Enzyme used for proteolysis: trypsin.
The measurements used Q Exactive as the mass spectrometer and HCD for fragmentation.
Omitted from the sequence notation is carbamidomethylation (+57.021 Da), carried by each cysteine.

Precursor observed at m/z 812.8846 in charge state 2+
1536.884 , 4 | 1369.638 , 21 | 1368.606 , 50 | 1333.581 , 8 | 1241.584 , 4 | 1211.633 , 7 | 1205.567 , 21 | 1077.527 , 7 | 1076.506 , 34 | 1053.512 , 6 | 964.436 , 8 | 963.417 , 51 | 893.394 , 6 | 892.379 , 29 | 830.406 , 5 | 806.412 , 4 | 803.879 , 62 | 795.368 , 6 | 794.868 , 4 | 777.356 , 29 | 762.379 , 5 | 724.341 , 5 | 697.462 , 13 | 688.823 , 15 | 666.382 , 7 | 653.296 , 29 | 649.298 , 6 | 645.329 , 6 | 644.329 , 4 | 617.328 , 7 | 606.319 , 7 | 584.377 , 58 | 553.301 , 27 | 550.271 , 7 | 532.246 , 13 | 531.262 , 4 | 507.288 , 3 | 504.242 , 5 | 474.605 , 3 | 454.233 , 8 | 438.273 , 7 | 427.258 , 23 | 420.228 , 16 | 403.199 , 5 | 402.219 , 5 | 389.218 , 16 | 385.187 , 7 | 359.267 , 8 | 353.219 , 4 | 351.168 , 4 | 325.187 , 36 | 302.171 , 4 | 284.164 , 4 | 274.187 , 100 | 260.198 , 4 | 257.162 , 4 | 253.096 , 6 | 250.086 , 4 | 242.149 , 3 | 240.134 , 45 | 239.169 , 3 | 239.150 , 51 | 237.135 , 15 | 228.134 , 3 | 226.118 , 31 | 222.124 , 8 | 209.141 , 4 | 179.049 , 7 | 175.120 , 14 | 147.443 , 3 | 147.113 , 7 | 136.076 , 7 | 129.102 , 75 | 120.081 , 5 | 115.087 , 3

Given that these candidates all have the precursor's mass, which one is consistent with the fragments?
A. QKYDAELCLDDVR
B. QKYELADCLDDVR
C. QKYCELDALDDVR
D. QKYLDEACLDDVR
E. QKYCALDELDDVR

Option B: QKYELADCLDDVR.

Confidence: 0.99
Ion assignments:
imm(Y) 136.076
y1 175.120
b2-H2O 239.150
b2-NH3 240.134
b2 257.162
y2 274.187
y3 389.218
b3-H2O 402.219
b3-NH3 403.199
b3 420.228
y4 504.242
b4-H2O 531.262
b4-NH3 532.246
y5 617.328
b5-H2O 644.329
b5-NH3 645.329
y6 777.356
parent-H2O(2+) 803.879
b7-H2O 830.406
y7 892.379
y8 963.417
y9 1076.506
y10 1205.567
b11-H2O 1333.581
y11 1368.606